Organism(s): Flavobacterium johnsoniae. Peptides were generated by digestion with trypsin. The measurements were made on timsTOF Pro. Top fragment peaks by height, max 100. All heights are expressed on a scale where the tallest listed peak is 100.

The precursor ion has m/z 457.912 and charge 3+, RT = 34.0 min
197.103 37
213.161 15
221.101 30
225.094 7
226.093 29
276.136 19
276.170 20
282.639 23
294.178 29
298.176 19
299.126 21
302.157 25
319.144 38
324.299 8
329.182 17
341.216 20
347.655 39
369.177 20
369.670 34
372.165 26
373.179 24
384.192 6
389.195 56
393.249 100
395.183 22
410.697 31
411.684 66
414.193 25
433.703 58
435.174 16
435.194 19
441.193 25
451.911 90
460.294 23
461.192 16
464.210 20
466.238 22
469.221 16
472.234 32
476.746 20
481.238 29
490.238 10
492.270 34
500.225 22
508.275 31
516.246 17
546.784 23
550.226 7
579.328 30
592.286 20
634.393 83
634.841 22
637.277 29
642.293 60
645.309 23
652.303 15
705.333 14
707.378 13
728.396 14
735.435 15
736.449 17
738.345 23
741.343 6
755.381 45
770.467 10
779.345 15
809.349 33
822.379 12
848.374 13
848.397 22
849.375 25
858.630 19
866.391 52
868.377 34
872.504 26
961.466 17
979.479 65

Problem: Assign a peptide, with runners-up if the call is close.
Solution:
1. SHFQHTAGLVFK - 0.99

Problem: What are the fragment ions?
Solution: 197.103: a2, 213.161: LV internal, 225.094: b2, 276.136: FQ internal, 276.170: y2-H2O, 294.178: y2, 319.144: b5(2+), 341.216: AGLV internal, 369.670: b6(2+), 372.165: b3, 393.249: y3, 433.703: b8(2+), 451.911: precursor-H2O(3+), 481.238: b9-H2O(2+), 490.238: b9(2+), 492.270: y9-NH3(2+), 500.225: b4, 634.393: y6, 637.277: b5, 735.435: y7, 738.345: b6, 848.374: b8-H2O, 849.375: b8-NH3, 866.391: b8, 872.504: y8, 961.466: b9-H2O, 979.479: b9

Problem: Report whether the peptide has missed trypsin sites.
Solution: It has none.